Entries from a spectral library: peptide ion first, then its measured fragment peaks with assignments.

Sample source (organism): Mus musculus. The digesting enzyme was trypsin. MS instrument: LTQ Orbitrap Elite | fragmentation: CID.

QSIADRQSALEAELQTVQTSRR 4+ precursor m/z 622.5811
(173.456 54)
(246.181 20)
(426.206 52)
(435.210 49) b8-17^2
(461.723 80)
(470.237 23) b9-18^2
(470.731 34) b9-17^2
(488.271 36) y8^2
(497.234 59) b5-18
(510.947 57) y13^3
(526.779 32) b10-18^2
(527.273 51) b10-17^2
(544.813 63) y9^2
(591.289 21)
(591.533 33)
(591.793 101) b11-17^2
(592.052 37)
(592.306 67)
(599.522 42)
(599.772 26)
(603.300 35)
(603.549 56)
(609.333 93) y10^2
(609.569 21)
(612.028 32)
(612.279 29)
(613.269 39)
(613.574 131)
(613.825 220)
(614.073 205)
(614.565 52)
(616.997 34)
(618.078 616) precursor-18^4
(618.328 595) precursor-17^4
(618.578 999) precursor-17^4 M+1
(632.804 58)
(644.853 205) y11^2
(658.357 144) y17^3
(691.348 41)
(696.700 72) y18^3
(709.374 257) y12^2
(720.381 116) y19^3
(740.897 21)
(743.722 21)
(748.324 33)
(748.657 68)
(755.033 59)
(758.074 181) y20^3
(759.012 24)
(759.320 41)
(765.917 262) y13^2
(773.056 32)
(779.363 24)
(782.380 27) b7-17
(787.418 22)
(796.016 22)
(801.438 65) y14^2
(824.096 41)
(824.755 31)
(827.933 55)
(844.956 32) y15^2
(869.419 21) b8-17
(909.485 25)
(940.449 117) b9-17
Posterior probability: 99%